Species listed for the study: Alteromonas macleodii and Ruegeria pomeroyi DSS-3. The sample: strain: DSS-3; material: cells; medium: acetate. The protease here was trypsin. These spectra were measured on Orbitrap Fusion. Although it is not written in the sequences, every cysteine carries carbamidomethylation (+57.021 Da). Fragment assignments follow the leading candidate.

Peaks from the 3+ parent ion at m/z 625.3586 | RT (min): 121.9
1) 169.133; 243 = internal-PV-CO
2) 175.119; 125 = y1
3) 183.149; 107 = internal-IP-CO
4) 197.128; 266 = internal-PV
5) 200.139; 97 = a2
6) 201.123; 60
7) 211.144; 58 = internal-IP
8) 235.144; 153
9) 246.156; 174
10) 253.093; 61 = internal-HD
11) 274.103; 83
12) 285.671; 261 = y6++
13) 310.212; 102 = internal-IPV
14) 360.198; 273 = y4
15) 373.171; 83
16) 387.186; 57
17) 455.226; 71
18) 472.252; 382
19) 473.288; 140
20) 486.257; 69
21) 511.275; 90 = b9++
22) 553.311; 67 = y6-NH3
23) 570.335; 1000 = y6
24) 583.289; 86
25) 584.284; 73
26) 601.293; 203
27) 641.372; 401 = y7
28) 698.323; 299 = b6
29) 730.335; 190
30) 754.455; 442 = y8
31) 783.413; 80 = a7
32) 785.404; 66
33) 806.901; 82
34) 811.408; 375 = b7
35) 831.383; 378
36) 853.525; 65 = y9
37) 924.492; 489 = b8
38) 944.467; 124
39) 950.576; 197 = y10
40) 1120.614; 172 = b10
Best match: NLFAHDIIPVIAPLGAGR
Assignment confidence: 99%
Modified residues: none | Precursor error: -1.8 ppm | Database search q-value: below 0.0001 | Protein: Acetylglutamate kinase (argB, Q5LW17) | Protein positions: 161-178 | Taxon: Ruegeria pomeroyi | Observed mass: 1873.054 Da
Probably mixed in: ISDAVLDAFLTEEPEAR/3 at m/z 625.98, with b2 201.123, y2 246.156, b4 387.186, y4 472.252, b5 486.257, y5 601.293, y6 730.335, b8 785.404, y7 831.383, y8 944.467